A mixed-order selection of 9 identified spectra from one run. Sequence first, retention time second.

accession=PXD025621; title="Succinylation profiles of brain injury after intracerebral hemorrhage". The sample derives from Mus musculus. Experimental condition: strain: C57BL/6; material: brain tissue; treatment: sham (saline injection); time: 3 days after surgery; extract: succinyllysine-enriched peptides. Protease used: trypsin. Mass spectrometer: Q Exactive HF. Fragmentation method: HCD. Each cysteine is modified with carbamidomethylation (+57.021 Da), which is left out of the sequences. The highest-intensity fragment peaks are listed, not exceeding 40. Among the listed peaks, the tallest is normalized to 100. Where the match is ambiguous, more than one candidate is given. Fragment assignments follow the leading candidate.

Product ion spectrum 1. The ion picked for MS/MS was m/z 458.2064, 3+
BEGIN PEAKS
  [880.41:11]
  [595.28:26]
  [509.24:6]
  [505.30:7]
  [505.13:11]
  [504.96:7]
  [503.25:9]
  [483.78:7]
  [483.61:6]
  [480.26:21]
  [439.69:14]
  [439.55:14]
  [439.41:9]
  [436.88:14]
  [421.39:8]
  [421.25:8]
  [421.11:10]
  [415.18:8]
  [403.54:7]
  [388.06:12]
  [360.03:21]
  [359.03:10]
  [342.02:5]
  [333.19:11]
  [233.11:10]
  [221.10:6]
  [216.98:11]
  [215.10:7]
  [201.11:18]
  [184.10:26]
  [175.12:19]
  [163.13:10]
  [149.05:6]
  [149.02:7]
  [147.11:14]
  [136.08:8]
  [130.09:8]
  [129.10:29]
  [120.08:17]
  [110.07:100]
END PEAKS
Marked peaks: 110.07 -> H immonium, 120.08 -> F immonium, 175.12 -> y1, 221.10 -> b2-CH4SO, 333.19 -> y3, 436.88 -> precursor-CH4SO^3, 480.26 -> y4, 509.24 -> y8^2, 595.28 -> y5, 880.41 -> y7
Candidate peptides:
1. HM(ox)AHGK(succ)DFASR	0.90
tR = 4.7 min

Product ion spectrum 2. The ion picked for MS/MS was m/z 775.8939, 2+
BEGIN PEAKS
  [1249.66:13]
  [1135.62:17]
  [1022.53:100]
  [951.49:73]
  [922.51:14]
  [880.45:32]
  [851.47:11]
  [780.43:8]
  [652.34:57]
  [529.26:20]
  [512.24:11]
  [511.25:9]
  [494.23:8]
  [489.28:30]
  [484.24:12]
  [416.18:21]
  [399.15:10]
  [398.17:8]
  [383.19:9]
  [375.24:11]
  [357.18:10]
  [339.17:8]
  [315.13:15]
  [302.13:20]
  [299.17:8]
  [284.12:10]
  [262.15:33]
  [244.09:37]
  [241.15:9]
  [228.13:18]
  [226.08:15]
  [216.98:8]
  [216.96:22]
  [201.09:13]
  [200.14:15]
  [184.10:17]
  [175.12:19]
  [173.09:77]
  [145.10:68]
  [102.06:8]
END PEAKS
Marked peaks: 102.06 -> E immonium, 145.10 -> a2, 173.09 -> b2, 175.12 -> y1, 200.14 -> int(NL-CO), 201.09 -> int(AE), 226.08 -> int(EN-H2O), 228.13 -> int(NL), 244.09 -> int(EN), 262.15 -> y2, 284.12 -> b3-H2O, 299.17 -> int(NLA), 302.13 -> b3, 315.13 -> int(AEN), 339.17 -> int(ENL-H2O), 357.18 -> int(ENL), 375.24 -> y3, 398.17 -> b4-H2O, 399.15 -> b4-NH3, 416.18 -> b4, 489.28 -> y4, 511.25 -> b5-H2O, 512.24 -> b5-NH3, 529.26 -> b5, 652.34 -> y5, 880.45 -> y6, 951.49 -> y7, 1022.53 -> y8, 1135.62 -> y9, 1249.66 -> y10
Candidate peptides:
1. TAENLAAK(succ)YNISR	0.90
tR = 22.2 min

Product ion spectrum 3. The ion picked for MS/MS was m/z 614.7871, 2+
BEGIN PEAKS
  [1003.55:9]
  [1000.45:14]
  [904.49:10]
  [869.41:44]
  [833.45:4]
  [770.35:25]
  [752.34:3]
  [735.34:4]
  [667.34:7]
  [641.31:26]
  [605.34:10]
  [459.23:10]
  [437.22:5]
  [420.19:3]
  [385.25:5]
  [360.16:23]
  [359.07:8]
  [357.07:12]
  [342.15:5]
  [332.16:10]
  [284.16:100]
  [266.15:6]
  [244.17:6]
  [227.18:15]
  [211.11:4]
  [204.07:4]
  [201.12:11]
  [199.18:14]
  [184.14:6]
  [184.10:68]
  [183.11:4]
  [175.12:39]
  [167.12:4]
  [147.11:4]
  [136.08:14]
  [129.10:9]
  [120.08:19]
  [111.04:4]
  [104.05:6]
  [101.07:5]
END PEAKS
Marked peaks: 104.05 -> M immonium, 120.08 -> F immonium, 175.12 -> y1, 201.12 -> a1, 332.16 -> a2, 342.15 -> b2-H2O, 360.16 -> b2, 420.19 -> y3-NH3, 437.22 -> y3, 459.23 -> b3, 641.31 -> y5, 752.34 -> y6-H2O, 770.35 -> y6, 869.41 -> y7, 1000.45 -> y8
Candidate peptides:
1. K(succ)MVEGFFDR	0.90
tR = 29.5 min

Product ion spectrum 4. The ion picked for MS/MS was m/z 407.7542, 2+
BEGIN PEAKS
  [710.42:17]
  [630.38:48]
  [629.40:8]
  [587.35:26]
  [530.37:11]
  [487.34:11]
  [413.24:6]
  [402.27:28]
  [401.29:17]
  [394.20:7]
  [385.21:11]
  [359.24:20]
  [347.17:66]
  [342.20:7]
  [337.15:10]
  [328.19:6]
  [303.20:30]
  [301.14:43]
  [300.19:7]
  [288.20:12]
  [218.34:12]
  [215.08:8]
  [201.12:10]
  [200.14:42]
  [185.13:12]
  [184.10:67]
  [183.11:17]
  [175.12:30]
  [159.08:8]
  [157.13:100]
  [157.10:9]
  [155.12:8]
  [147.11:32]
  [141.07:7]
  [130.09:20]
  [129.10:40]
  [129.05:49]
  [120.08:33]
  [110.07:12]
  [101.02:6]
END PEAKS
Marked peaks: 129.10 -> y1-H2O, 130.09 -> y1-NH3, 147.11 -> y1, 157.13 -> a2, 185.13 -> b2, 303.20 -> y3, 385.21 -> int(K(succ)VG), 402.27 -> y4, 413.24 -> b3, 630.38 -> y5
Candidate peptides:
1. AIK(succ)VGVK	0.90
tR = 10.7 min

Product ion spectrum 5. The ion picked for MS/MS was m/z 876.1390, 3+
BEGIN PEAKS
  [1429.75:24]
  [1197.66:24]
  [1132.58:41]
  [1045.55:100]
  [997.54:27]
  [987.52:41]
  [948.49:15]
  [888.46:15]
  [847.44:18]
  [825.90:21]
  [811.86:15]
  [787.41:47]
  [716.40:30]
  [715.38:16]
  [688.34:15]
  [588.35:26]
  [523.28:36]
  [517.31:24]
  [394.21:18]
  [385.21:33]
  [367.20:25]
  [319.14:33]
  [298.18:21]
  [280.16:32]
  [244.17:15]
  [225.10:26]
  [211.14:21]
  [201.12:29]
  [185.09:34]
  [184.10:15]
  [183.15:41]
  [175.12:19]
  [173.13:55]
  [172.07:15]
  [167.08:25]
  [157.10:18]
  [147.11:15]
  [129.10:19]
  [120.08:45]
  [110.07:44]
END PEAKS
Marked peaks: 110.07 -> H immonium, 157.10 -> int(PS-CO), 167.08 -> int(PS-H2O), 173.13 -> a2, 175.12 -> y1, 183.15 -> int(LP-CO), 185.09 -> int(PS), 201.12 -> b2, 211.14 -> int(LP), 280.16 -> b3-H2O, 298.18 -> b3, 385.21 -> int(PSLS), 517.31 -> y5, 523.28 -> y10^2, 588.35 -> y6, 688.34 -> int(PPHQK(succ)), 715.38 -> y14^2, 716.40 -> y7, 787.41 -> int(PPHQK(succ)V), 847.44 -> y8, 888.46 -> b7, 948.49 -> y9, 987.52 -> b8, 1045.55 -> y10, 1132.58 -> y11, 1197.66 -> b10, 1429.75 -> y14
Candidate peptides:
1. SLPPHQK(succ)VPLPSLSPTMQAGTIAR	0.90
tR = 34.9 min

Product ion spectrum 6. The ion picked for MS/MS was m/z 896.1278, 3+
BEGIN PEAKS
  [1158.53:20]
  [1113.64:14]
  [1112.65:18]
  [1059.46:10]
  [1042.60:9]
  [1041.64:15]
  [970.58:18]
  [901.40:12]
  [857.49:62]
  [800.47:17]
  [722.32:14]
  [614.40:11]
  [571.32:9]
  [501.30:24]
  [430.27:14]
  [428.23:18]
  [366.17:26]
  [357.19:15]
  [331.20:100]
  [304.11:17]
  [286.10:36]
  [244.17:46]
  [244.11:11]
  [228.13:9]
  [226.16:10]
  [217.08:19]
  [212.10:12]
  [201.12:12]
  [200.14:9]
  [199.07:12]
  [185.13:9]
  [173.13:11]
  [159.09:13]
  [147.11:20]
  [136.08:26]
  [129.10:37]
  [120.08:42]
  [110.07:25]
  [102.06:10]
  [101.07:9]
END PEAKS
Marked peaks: 102.06 -> E immonium, 110.07 -> H immonium, 120.08 -> F immonium, 129.10 -> y1-H2O, 147.11 -> y1, 159.09 -> W immonium, 173.13 -> int(LS-CO), 185.13 -> int(IA), 199.07 -> int(SE-H2O), 201.12 -> int(LS), 217.08 -> int(SE), 226.16 -> y2-H2O, 244.11 -> int(GW), 244.17 -> y2, 286.10 -> int(SES-H2O), 304.11 -> int(SES), 331.20 -> y3, 357.19 -> int(LGW), 428.23 -> int(ALGW), 430.27 -> y4, 501.30 -> y5, 722.32 -> b14-H2O^2, 800.47 -> y7, 857.49 -> y8, 901.40 -> b8, 970.58 -> y9, 1059.46 -> b10, 1112.65 -> y11, 1158.53 -> b11
Candidate peptides:
1. GSNMFNHLSAVSESIAALGWIAVSPK	0.99
tR = 51.0 min

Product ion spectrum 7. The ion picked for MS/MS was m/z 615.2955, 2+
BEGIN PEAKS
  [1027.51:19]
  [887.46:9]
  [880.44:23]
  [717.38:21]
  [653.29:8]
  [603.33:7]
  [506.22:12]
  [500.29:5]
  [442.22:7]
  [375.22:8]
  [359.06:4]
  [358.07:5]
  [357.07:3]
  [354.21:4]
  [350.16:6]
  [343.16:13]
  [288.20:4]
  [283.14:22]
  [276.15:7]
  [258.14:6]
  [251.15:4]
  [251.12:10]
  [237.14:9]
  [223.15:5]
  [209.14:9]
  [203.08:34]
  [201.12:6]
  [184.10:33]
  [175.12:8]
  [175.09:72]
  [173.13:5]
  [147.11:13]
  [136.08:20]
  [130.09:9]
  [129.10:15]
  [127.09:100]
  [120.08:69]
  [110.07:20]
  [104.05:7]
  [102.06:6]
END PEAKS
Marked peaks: 102.06 -> E immonium, 104.05 -> M immonium, 120.08 -> F immonium, 129.10 -> y1-H2O, 130.09 -> y1-NH3, 136.08 -> Y immonium, 147.11 -> y1, 175.09 -> a2, 203.08 -> b2, 258.14 -> y2-H2O, 276.15 -> y2, 343.16 -> int(NK(succ)), 350.16 -> b3, 375.22 -> y3, 506.22 -> int(YNK(succ)), 603.33 -> y4, 653.29 -> int(FYNK(succ)), 717.38 -> y5, 880.44 -> y6, 1027.51 -> y7
Candidate peptides:
1. AMFYNK(succ)VEK	0.90
tR = 19.7 min

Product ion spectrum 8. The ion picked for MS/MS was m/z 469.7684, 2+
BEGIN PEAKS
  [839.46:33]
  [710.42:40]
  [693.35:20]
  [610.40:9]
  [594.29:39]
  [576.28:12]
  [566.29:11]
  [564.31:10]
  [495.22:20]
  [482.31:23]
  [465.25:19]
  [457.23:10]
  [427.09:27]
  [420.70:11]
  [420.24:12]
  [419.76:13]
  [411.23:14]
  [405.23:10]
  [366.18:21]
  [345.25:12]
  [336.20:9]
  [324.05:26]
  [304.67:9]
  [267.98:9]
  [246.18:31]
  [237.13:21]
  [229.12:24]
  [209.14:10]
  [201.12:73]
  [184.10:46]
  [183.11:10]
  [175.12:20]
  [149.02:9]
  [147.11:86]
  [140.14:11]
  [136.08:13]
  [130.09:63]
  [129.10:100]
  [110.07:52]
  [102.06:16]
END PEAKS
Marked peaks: 102.06 -> E immonium, 110.07 -> H immonium, 129.10 -> y1-H2O, 130.09 -> y1-NH3, 147.11 -> y1, 201.12 -> a2, 209.14 -> int(HV-CO), 229.12 -> b2, 237.13 -> int(HV), 246.18 -> y2, 336.20 -> int(HVV), 345.25 -> y3, 366.18 -> int(K(succ)H), 411.23 -> y6-H2O^2, 420.24 -> y6^2, 457.23 -> b3, 465.25 -> int(K(succ)HV), 482.31 -> y4, 495.22 -> int(EK(succ)H), 564.31 -> int(K(succ)HVV), 566.29 -> a4, 576.28 -> b4-H2O, 594.29 -> b4, 693.35 -> b5, 710.42 -> y5, 839.46 -> y6
Candidate peptides:
1. VEK(succ)HVVK	0.90
tR = 4.8 min

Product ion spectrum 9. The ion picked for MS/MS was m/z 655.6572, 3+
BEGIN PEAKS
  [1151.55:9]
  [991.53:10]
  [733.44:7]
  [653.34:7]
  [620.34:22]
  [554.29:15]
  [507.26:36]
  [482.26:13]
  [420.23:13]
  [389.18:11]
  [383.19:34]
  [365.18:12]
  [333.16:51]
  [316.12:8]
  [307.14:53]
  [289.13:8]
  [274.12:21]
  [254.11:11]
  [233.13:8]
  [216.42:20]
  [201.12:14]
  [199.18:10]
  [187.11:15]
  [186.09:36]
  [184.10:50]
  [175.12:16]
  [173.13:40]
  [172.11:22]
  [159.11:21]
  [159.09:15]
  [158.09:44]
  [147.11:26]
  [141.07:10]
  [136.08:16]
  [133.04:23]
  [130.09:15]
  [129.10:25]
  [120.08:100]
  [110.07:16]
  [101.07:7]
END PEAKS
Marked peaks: 120.08 -> F immonium, 129.10 -> y1-H2O, 130.09 -> y1-NH3, 133.04 -> C(cam) immonium, 147.11 -> y1, 158.09 -> a2, 173.13 -> int(LS-CO), 186.09 -> b2, 201.12 -> int(LS), 274.12 -> int(IC), 289.13 -> y2-H2O, 307.14 -> y2, 333.16 -> b3, 383.19 -> int(PGK(succ)), 420.23 -> y3, 482.26 -> int(PGK(succ)V), 507.26 -> y4, 620.34 -> y5, 991.53 -> y9, 1151.55 -> y10
Candidate peptides:
1. NAFPGK(succ)VCGSNLLSICK	0.90
tR = 35.1 min